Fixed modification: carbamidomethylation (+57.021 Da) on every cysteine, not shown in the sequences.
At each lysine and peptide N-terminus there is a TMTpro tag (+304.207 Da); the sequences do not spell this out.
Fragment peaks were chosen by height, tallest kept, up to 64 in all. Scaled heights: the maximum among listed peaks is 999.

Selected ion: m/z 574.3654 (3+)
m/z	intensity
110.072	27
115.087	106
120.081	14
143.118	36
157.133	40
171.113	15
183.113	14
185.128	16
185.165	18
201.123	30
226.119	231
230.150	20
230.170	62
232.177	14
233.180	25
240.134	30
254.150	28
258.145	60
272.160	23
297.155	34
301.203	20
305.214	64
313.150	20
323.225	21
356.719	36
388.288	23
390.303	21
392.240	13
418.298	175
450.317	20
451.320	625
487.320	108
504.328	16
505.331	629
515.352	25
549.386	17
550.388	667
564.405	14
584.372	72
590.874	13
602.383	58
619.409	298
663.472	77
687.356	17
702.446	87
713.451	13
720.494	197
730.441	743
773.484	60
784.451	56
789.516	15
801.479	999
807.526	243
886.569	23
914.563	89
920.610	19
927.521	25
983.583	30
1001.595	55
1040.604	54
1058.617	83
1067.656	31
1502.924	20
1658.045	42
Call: LSPQAISGIVK - 0.99
PTMs: only the fixed ones
Error: -0.0 ppm
Bond coverage: 10 of 10
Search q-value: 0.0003
Protein match: Sorcin (SRI, A0A9F2NCG8)
Order not shown by the fragments: none
Peak annotations: int GI-CO = 143.118, int AI-CO = 157.133, int GI = 171.113, int IS-H2O = 183.113, int AI = 185.128, int IS = 201.123, int PQ = 226.119, int ISG-H2O = 240.134, int AIS-H2O = 254.150, int ISG = 258.145, int AIS = 272.160, int PQA = 297.155, cleaved tag = 305.214, int SPQ = 313.150, a_1 = 390.303, b_1 = 418.298, y_1 = 451.320, b_2-H2O = 487.320, b_2 = 505.331, y_2 = 550.388, b_3-H2O = 584.372, b_3 = 602.383, y_3 = 663.472, a_4 = 702.446, y_4 = 720.494, b_4 = 730.441, a_5 = 773.484, b_5-NH3 = 784.451, y_5-H2O = 789.516, b_5 = 801.479, y_5 = 807.526, a_6 = 886.569, b_6 = 914.563, y_6 = 920.610, b_7-H2O = 983.583, b_7 = 1001.595, b_8-H2O = 1040.604, b_8 = 1058.617

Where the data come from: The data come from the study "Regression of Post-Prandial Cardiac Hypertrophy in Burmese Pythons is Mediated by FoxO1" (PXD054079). Organism: Python bivittatus. Sample details: material: heart ventricle tissue; mixed: pooled feeding timepoints (TMT multiplex). Enzymatic digestion was performed using trypsin. Acquired on Q Exactive HF-X. Where isotope peaks gave a fragment's charge, it was converted to its singly charged m/z.